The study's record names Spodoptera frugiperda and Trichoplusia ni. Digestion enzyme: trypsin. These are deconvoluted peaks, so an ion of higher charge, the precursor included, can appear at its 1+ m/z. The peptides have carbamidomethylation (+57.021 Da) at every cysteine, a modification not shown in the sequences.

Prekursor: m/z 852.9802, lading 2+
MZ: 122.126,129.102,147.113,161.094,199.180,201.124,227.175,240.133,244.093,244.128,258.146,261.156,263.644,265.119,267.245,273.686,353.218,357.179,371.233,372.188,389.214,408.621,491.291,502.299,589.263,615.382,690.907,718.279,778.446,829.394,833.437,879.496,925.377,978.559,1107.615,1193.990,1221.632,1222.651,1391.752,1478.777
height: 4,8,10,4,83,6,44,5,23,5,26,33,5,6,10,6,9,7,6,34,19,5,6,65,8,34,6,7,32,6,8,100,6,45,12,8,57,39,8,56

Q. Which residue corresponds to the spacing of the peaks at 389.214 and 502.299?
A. The peaks are 113.085 apart, matching leucine or isoleucine (L/I) with residue mass 113.084.

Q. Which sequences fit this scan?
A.
1. LLSGINEVTYLLQNK 0.99

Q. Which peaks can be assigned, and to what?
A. 147.113 y_1 | 261.156 y_2 | 389.214 y_3 | 502.299 y_4 | 615.382 y_5 | 778.446 y_6 | 879.496 y_7 | 978.559 y_8 | 1107.615 y_9 | 1391.752 y_12 | 1478.777 y_13 | 227.175 b_2 | 371.233 b_4 | 129.102 y_1-H2O | 244.128 y_2-NH3 | 372.188 y_3-NH3 | 353.218 b_4-H2O | 199.180 a_2 | 201.124 int. LS | 240.133 int. LSG-H2O | 244.093 int. NE | 258.146 int. LSG | 265.119 int. TY | 357.179 int. INE

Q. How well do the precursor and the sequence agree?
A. The calculated m/z comes out at 852.9802, for an error of 0.0 ppm.

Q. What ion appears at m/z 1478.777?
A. At m/z 1478.777: y_13, corresponding to the last 13 residues (SGINEVTYLLQNK), charge 1+.

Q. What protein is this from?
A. Uncharacterized protein LOC113493673 (LOC113493673, A0A7E5VGX5, Trichoplusia ni), residues 225 to 239.